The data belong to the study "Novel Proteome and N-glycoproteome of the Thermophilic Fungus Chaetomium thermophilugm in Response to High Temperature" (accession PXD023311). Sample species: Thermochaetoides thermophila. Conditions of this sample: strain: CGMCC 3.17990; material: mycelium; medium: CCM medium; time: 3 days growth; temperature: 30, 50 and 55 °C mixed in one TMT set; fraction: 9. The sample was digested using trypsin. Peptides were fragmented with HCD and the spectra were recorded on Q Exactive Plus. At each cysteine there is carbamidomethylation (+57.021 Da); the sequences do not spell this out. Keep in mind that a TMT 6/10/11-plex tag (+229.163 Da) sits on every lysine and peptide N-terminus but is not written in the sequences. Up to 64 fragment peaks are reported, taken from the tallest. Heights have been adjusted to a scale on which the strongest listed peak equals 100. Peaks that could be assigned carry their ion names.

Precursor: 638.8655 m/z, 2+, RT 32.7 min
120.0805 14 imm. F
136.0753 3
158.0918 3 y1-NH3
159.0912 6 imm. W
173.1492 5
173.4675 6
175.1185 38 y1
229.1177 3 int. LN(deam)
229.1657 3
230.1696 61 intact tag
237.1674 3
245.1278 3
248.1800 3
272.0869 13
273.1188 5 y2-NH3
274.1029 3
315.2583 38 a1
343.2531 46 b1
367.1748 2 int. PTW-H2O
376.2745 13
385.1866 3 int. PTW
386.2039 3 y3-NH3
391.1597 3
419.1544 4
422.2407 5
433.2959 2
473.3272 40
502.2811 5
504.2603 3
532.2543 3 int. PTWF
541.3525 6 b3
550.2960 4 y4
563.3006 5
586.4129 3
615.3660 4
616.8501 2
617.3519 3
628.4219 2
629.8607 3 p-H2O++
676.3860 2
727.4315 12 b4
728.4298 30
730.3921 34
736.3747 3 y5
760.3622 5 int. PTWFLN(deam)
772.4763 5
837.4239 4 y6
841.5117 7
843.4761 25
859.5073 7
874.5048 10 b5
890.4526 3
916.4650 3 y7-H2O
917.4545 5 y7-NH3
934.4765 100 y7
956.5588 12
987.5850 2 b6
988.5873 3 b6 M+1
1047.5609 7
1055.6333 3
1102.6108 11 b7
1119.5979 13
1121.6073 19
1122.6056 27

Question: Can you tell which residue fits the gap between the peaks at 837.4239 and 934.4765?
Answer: The observed gap, 97.0526, agrees with the residue mass of proline (P), 97.0528.

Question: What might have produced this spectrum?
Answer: IPTWFLN(deam)R
Assignment confidence: 0.99
Runners-up: none in contention

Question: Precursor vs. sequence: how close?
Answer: m/z calculated: 638.8662. Resulting error: -1.1 ppm.

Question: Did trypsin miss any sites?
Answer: There are none.

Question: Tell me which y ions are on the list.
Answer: y1, y4, y5, y6 and y7.

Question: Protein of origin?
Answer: Putative ribosomal protein (CTHT_0026460, G0S6J7, Chaetomium thermophilum), residues 81 to 88.